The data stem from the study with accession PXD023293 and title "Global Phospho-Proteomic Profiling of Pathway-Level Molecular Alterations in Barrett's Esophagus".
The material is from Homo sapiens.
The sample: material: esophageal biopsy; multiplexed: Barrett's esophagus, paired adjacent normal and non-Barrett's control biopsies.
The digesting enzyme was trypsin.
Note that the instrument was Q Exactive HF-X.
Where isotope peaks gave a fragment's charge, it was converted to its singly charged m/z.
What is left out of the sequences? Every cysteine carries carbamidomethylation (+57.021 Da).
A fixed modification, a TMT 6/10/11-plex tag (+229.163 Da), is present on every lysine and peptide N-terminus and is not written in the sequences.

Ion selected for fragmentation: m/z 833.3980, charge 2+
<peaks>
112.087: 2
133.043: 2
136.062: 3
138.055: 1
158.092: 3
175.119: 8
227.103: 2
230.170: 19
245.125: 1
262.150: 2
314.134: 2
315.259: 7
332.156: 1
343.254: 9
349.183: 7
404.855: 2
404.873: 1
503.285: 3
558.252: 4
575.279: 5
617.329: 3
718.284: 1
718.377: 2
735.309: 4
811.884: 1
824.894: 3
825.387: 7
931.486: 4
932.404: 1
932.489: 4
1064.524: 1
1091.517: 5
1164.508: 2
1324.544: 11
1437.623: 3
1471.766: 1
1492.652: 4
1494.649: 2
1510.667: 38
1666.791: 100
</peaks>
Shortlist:
1) LCNTNVCPESSR (99%)
Molecular formula: C63[13C]4H113N20[15N]O24S2
Calculated monoisotopic mass: 1664.7813 Da
Cleavages seen: 9 of 11
From protein: Thrombospondin type-1 domain-containing protein 4 (THSD4, Q6ZMP0)
Position in protein: 300-311
Taxon: Homo sapiens
Observed mass: 1664.781 Da
Residues whose order the peaks leave open: N5-V6, P8-E9
Matched peaks:
175.119,y1
262.150,y2
349.183,y3
575.279,y5
735.309,y6
343.254,b1
503.285,b2
617.329,b3
718.377,b4
931.486,b6
1091.517,b7
158.092,y1-17
245.125,y2-17
332.156,y3-17
558.252,y5-17
718.284,y6-17
315.259,a1
314.134,internal-PES
112.087,immonium R-17
133.043,immonium C(cam)
230.170,cleaved tag
932.489,b6 M+1